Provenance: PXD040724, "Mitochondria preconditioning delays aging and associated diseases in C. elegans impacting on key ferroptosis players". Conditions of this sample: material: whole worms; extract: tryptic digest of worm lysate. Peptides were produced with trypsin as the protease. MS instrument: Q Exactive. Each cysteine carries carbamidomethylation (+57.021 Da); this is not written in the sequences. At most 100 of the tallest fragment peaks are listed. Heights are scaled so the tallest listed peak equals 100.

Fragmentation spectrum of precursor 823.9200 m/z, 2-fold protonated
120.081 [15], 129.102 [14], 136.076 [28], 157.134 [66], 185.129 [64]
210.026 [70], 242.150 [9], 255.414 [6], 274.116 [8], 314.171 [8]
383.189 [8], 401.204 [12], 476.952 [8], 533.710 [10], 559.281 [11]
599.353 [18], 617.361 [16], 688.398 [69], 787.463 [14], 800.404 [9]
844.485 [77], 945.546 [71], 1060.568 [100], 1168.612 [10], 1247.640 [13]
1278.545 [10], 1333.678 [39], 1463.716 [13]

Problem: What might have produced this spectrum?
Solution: AIESWDTGVATDLLR
Certainty: 99%

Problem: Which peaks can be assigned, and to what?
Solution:
a(2)	157.134
b(2)	185.129
b(3)	314.171
b(4)-H2O	383.189
b(4)	401.204
y(5)-H2O	599.353
y(5)	617.361
y(6)	688.398
y(7)	787.463
y(8)	844.485
y(9)	945.546
y(10)	1060.568
y(12)	1333.678

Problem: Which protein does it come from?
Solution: Probable 2-oxoadipate dehydrogenase complex component E1 homolog (ogdh-2, Q23629), residues 508 to 522.